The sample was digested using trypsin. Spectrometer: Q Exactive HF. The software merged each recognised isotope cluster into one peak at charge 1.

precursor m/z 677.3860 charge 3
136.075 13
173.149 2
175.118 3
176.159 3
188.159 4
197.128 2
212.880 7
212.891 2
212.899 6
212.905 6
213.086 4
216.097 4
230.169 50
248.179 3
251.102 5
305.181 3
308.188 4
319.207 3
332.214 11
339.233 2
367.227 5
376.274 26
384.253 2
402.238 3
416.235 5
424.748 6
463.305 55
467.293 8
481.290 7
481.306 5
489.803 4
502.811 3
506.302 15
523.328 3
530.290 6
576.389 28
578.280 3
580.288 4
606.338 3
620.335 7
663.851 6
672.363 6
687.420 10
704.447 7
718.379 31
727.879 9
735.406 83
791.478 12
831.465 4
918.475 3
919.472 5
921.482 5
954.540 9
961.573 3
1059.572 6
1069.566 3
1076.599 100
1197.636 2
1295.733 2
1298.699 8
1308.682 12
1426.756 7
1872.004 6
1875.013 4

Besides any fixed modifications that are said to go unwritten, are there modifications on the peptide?
Yes, a TMT 6/10/11-plex tag on the N-terminus and a TMT 6/10/11-plex tag on K13.

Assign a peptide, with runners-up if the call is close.
1) [TMT6plex]-HRPDLLDYSQLSK[TMT6plex]	99%

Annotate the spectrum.
  136.075 imm Y
  213.086 PD internal
  216.097 SQ internal
  230.169 intact tag
  251.102 YS internal
  339.233 a1
  367.227 b1
  376.274 y1
  416.235 b5-NH3(2+)
  424.748 b5(2+)
  463.305 y2
  481.290 b6(2+)
  506.302 b2-NH3
  523.328 b2
  530.290 b7-NH3(2+)
  576.389 y3
  620.335 b8(2+)
  663.851 b9(2+)
  687.420 y4-NH3
  704.447 y4
  718.379 b4-NH3
  727.879 b10(2+)
  735.406 b4
  791.478 y5
  831.465 b5-NH3
  954.540 y6
  961.573 b6
  1059.572 b7-NH3
  1069.566 y7
  1076.599 b7
  1295.733 y9
  1308.682 b9-H2O